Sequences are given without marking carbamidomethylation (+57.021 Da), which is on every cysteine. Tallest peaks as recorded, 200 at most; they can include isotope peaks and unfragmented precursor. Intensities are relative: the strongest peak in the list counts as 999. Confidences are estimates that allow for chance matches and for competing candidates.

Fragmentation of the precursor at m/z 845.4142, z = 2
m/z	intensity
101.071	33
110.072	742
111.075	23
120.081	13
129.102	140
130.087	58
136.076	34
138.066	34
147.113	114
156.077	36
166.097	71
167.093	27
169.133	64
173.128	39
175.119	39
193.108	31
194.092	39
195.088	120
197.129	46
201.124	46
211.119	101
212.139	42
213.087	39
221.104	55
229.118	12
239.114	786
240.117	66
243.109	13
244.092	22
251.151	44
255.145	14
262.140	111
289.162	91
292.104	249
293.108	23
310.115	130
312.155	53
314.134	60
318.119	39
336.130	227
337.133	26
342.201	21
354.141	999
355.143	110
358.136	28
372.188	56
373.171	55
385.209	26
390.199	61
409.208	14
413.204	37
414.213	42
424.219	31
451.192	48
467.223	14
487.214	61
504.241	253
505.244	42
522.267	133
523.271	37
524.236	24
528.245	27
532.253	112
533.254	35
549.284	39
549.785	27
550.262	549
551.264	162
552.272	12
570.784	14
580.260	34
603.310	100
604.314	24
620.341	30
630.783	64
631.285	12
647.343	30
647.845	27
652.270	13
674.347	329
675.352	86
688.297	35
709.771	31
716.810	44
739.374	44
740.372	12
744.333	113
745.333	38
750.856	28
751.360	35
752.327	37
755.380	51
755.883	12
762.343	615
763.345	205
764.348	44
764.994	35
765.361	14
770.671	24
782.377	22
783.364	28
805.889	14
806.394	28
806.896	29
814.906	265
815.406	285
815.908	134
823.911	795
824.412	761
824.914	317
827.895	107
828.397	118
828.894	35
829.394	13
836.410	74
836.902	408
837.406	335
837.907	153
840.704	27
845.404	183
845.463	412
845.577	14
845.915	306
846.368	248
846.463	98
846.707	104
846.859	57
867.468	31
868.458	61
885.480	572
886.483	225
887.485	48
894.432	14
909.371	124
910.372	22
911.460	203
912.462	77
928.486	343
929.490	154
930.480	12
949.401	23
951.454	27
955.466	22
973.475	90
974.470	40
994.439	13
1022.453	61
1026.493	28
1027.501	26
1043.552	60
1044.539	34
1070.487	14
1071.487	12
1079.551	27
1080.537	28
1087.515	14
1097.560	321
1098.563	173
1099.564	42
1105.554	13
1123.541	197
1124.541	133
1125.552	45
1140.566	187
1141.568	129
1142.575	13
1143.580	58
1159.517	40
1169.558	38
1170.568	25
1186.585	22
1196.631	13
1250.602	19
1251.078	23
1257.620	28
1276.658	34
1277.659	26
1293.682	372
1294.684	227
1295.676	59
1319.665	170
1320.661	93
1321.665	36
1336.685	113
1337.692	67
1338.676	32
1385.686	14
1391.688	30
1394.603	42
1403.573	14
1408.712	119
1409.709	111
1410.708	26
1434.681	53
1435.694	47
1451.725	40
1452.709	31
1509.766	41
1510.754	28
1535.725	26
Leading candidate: HTDPVPDPR(+0.98)AVNQDK
Chance of being right: 0.99
Modified residues: citrullination on R9; Intensity explained: 51%; Protein: Sarcoplasmic/endoplasmic reticulum calcium ATPase 2 (ATP2A2, P16615); Position in protein: 190-204; Observed mass: 1688.814 Da; Order not fixed by the main ion series: H1-T2, P6-D7, P8-R9
Peak identities:
147.11 y1
262.14 y2
390.20 y3
504.24 y4
603.31 y5
674.35 y6
928.49 y8
1140.57 y10
570.78 y10²⁺
1336.69 y12
1451.73 y13
239.11 b2
354.14 b3
451.19 b4
550.26 b5
762.34 b7
1087.52 b10
1186.59 b11
129.10 y1-H2O
130.09 y1-NH3
372.19 y3-H2O
373.17 y3-NH3
487.21 y4-NH3
911.46 y8-NH3
1026.49 y9-NH3
1123.54 y10-NH3
1319.67 y12-NH3
1434.68 y13-NH3
1535.73 y14-NH3
221.10 b2-H2O
336.13 b3-H2O
532.25 b5-H2O
744.33 b7-H2O
1070.49 b10-NH3
1169.56 b11-NH3
211.12 a2
522.27 a5
836.41 precursor-H2O²⁺
836.90 precursor-NH3²⁺
169.13 int. PV-CO
197.13 int. PV
213.09 int. DP
243.11 int. NQ
244.09 int. QD
255.15 int. PR(+0.98)
312.16 int. DPV
314.13 int. TDP
358.14 int. NQD
409.21 int. DPVP
413.20 int. TDPV
467.22 int. PDPR(+0.98)
101.07 immonium Q
110.07 immonium H
111.08 immonium H+i
240.12 b2+i
337.13 b3-H2O+i
355.14 b3+i
505.24 y4+i
523.27 a5+i
533.25 b5-H2O+i
551.26 b5+i
552.27 b5+2i
604.31 y5+i
675.35 y6+i
745.33 b7-H2O+i
763.35 b7+i
764.35 b7+2i
837.41 precursor-NH3²⁺+i
837.91 precursor-NH3²⁺+2i
912.46 y8-NH3+i
929.49 y8+i
1027.50 y9-NH3+i
1071.49 b10-NH3+i
1124.54 y10-NH3+i
1125.55 y10-NH3+2i
1141.57 y10+i
1142.58 y10+2i
1170.57 b11-NH3+i
1320.66 y12-NH3+i
1321.67 y12-NH3+2i
1337.69 y12+i
1435.69 y13-NH3+i

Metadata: Sample source (organism): Homo sapiens. Conditions of this sample: material: saliva; clinical group: healthy; fraction: 6. Digestion: trypsin. The method of fragmentation was HCD.